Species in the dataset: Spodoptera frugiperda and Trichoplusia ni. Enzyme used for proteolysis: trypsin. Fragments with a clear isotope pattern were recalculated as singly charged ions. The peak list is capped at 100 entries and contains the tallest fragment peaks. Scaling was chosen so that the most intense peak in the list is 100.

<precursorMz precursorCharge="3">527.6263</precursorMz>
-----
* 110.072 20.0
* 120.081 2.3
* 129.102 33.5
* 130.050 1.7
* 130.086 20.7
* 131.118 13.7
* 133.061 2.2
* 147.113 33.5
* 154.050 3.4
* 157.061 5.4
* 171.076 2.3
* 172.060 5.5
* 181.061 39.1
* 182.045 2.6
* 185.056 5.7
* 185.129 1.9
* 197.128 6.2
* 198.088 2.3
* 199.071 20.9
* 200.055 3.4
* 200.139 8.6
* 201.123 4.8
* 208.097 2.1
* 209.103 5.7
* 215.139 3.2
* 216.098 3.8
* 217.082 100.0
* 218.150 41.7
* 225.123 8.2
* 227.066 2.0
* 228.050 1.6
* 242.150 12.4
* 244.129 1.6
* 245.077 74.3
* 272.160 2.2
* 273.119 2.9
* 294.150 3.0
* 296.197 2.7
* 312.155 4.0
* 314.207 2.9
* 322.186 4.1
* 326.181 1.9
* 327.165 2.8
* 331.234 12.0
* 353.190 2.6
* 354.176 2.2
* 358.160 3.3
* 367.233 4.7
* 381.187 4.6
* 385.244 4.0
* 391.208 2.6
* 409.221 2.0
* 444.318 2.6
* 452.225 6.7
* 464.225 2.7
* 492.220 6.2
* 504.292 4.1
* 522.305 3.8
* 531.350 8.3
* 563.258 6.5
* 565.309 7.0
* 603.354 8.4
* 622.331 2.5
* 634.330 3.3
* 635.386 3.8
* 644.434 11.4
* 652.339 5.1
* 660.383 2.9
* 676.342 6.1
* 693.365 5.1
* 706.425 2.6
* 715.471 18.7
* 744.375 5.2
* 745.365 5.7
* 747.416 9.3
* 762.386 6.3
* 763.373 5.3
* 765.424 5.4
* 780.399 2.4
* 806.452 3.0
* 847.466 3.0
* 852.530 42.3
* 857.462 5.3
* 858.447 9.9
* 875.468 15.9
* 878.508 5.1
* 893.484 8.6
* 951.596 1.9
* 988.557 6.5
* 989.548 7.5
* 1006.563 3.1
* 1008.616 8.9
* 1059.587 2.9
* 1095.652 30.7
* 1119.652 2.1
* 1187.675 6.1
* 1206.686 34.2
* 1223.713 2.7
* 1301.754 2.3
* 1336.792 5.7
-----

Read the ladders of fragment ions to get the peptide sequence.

Converting the precursor at m/z 527.6263 (3+) to neutral mass gives 1579.857 Da.

Start at 19.018 (water plus a proton) and follow the y series from the C-terminus:
y1 147.113: +128.095 = K
y2 218.150: +71.037 = A
y3 331.234: +113.084 = L/I
y4 444.318: +113.084 = L/I
y5 531.350: +87.032 = S
y6 644.434: +113.084 = L/I
y7 715.471: +71.037 = A
y8 852.530: +137.059 = H
y9 951.596: +99.066 = V
y10 1008.616: +57.020 = G
y11 1095.652: +87.036 = S
y12 1223.713: +128.061 = Q
y13 1336.792: +113.079 = L/I
Going from the last y ion to the whole peptide (MH+): 244.07 = a gap that may be D + E, or M(+15.99) + P (this step gives no order)

Series: b; read from: N-terminus; start: a proton (1.007):
b2 245.077: +244.070 = a gap that may be D + E, or M(+15.99) + P (this step gives no order)
b3 358.160: +113.083 = L/I

These steps get as far as [244.070]LQSGVHALSLLAK, leaving the gaps open. L stands for leucine or isoleucine, which have the same mass.

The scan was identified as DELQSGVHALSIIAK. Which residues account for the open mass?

- DE: calculated 244.070, observed 244.070
Its calculated mass is 1579.857 Da, and the precursor gives 1579.857.

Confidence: confident, 99%
Fragment assignments: 147.11 -> y1; 218.15 -> y2; 331.23 -> y3; 444.32 -> y4; 531.35 -> y5; 644.43 -> y6; 715.47 -> y7; 852.53 -> y8; 951.60 -> y9; 1008.62 -> y10; 1095.65 -> y11; 1223.71 -> y12; 1336.79 -> y13; 245.08 -> b2; 358.16 -> b3; 129.10 -> y1-H2O; 130.09 -> y1-NH3; 200.14 -> y2-H2O; 201.12 -> y2-NH3; 314.21 -> y3-NH3; 1206.69 -> y12-NH3; 603.35 -> y12-H2O++; 660.38 -> y13-NH3++; 227.07 -> b2-H2O; 217.08 -> a2; 185.13 -> int(AL); 198.09 -> int(QS-H2O); 209.10 -> int(HA); 216.10 -> int(QS); 242.15 -> int(LQ); 244.13 -> int(SGV); 272.16 -> int(ALS); 273.12 -> int(QSG); 322.19 -> int(HAL); 381.19 -> int(SGVH); 385.24 -> int(ALSI); 409.22 -> int(HALS); 110.07 -> imm(H)